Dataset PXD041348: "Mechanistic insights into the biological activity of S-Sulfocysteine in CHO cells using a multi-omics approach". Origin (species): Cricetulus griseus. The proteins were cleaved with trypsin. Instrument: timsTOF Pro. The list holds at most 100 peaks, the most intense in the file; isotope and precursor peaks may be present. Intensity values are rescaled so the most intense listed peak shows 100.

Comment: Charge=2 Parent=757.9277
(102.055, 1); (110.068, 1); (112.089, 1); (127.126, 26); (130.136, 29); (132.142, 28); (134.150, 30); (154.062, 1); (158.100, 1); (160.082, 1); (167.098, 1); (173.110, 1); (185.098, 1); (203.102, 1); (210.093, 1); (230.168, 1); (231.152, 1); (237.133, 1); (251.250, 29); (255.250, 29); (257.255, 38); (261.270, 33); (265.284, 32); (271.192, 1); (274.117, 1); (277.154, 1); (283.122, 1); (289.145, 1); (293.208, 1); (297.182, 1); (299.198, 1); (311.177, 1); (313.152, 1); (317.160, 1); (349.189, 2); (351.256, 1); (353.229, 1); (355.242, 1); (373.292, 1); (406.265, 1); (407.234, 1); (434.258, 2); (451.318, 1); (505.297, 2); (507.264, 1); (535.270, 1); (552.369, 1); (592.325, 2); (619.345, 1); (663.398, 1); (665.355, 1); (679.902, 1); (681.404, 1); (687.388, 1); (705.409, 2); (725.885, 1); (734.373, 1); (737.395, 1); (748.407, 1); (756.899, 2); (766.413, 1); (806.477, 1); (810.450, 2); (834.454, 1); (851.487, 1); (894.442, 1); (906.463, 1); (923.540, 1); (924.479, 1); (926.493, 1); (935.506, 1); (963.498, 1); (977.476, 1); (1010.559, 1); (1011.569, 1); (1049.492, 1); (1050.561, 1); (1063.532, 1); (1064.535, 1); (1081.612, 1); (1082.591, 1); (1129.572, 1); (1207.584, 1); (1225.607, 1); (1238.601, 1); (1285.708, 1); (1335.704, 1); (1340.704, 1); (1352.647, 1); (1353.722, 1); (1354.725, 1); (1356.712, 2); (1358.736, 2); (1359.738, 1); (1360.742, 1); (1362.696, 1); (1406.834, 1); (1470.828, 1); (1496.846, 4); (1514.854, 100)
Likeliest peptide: (+304.21)-EASLEETK(+304.21)
Confidence in the match: highly likely, 90%
Modified residues: a TMTpro tag on the N-terminus and a TMTpro tag on K8; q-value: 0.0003; Residues the ladder does not order: none
Fragment assignments: prec 1514.85; reporter ion 134.15; reporter ion 130.14; reporter ion 132.14; reporter ion 127.13; b1 434.26; y4 810.45; b4 705.41; b3 592.33; b2 505.30; b6 963.50; y2 552.37; y7 1081.61; y1 451.32; b5 834.45; b4-H2O 687.39; immonium E 102.06; a1 406.27; y3 681.40; a6 935.51; y3-H2O 663.40; y6 1010.56; y5 923.54